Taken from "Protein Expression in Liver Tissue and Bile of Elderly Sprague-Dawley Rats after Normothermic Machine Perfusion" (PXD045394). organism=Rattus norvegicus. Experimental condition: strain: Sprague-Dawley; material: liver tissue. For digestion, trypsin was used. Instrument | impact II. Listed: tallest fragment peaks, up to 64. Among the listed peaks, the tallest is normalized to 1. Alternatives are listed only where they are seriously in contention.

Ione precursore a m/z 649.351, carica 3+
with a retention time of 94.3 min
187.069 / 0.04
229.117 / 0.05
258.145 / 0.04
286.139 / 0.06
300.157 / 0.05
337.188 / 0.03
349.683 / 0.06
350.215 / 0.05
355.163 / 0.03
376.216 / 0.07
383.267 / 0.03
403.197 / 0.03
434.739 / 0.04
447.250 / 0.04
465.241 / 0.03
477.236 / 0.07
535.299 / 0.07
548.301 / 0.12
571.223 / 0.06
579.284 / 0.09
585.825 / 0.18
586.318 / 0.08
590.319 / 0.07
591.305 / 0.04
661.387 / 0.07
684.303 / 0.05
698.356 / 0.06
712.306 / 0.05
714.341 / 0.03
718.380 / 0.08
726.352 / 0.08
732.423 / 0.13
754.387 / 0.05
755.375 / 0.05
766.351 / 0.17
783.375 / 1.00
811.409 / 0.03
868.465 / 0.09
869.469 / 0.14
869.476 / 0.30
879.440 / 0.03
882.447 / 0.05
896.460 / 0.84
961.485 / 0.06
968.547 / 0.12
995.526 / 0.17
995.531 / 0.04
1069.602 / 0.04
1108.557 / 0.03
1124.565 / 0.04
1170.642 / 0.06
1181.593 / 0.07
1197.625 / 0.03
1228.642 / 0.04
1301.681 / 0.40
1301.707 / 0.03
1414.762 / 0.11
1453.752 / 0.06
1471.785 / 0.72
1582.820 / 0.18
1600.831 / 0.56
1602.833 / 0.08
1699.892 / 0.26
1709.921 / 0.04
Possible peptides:
1. AVIVVQDIFGWQLSNTR, fairly confident
PTMs: none; Formula: C89H140N24O25; Monoisotopic mass: 1945.0421 Da; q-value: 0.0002; Neutral mass: 1945.031 Da; Order taken from the database: A1-V4, V5-I8, G10-W11, S14-R17
Peak annotations:
m/z 968.547: b9-NH3
m/z 718.380: y6
m/z 477.236: y4
m/z 590.319: y5
m/z 961.485: y8
m/z 383.267: b4
m/z 1108.557: y9
Apparently also in the isolation window: VIHDNFGIVEGLMTTVHAITATQK/4 at m/z 649.59, with b3 350.215, y3 376.216, b4 465.241, y5 548.301, b5 579.284, y6 661.387, b6 726.352, y7 732.423, b7 783.375, y8 869.476, b8 896.460, b9 995.526, y10 1069.602, b10 1124.565, y11 1170.642, b11 1181.593, y12 1301.681, y13 1414.762, y14 1471.785, y15 1600.831, y16 1699.892